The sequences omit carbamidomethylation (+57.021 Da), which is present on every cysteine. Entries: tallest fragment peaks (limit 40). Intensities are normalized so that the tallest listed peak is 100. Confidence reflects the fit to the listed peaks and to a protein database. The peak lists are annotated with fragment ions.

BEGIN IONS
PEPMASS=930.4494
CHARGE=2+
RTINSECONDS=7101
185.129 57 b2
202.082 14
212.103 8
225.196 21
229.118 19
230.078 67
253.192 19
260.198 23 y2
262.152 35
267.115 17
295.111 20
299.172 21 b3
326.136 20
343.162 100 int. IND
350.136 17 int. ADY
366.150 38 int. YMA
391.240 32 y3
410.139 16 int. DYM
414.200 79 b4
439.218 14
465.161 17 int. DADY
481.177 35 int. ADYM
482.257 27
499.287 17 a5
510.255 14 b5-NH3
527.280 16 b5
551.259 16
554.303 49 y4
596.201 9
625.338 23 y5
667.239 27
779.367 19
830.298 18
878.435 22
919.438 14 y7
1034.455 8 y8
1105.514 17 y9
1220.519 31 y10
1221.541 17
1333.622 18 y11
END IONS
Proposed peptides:
- AINDLLDADYMAYMLK | secure, 99%
Calculated mass: 1858.8845 Da; Explained intensity: 61%; Bonds covered: 12 of 15; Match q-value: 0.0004; Observed mass: 1858.884 Da; Termini: one end was not made by the enzyme; Residues the ladder does not order: A1-I2, Y10-M11, L15-K16

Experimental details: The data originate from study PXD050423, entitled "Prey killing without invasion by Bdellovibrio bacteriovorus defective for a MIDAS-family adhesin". Sample conditions: organism: Escherichia coli prey with Bdellovibrio bacteriovorus predator; strain: B. bacteriovorus HD100 Δbd0875 on E. coli S17-1; material: empty bdelloplasts enriched by Percoll gradient; genotype: predator deletion of bd0875 (MIDAS adhesin). The digesting enzyme was trypsin. Fragmentation was carried out by HCD, with Q Exactive as the instrument.